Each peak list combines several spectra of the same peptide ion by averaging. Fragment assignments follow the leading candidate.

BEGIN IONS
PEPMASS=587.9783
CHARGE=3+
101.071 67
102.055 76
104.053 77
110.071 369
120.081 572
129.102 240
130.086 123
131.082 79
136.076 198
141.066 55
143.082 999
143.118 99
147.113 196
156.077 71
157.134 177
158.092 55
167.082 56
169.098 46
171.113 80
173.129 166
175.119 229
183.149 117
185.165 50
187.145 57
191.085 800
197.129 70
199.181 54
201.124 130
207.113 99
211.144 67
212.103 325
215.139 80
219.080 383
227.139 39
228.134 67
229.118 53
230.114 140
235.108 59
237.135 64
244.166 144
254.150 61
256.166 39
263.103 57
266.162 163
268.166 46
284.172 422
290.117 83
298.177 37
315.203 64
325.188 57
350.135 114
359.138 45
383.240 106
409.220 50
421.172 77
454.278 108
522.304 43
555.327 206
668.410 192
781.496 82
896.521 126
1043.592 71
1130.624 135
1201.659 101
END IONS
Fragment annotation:
ion	m/z
y1 +K	147.11
y2 +H	284.17
y3 +V	383.24
y4 +A	454.28
y5 +T	555.33
y6 +L	668.41
y7 +I	781.50
y8 +D	896.52
y9 +F	1043.59
y9^2	522.30
y10 +S	1130.62
y11 +A	1201.66
b2 +SM	219.08
b3 +A	290.12
y1-18	129.10
y1-17	130.09
y2-18	266.16
b4-18	359.14
a2	191.09
internal AV-28	143.12
internal AV	171.11
internal LT-28	187.15
internal LT-18	197.13
internal DI-28	201.12
internal SF-28	207.11
internal ASA-18	212.10
internal LT	215.14
internal DI	229.12
internal ASA	230.11
internal SF	235.11
internal VH	237.14
internal ALA	256.17
internal FD	263.10
internal SFD	350.14
internal TAVH	409.22
internal ASFD	421.17
immonium M	104.05
immonium H	110.07
immonium F	120.08
What it could be:
1. SMASALASFDILTAVHK: 99%
Modifications: none
Matched intensity: 67%
Residues whose order the peaks leave open: S1-M2, S4-L6

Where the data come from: Source organism: Escherichia coli. Fragment ions were generated by HCD.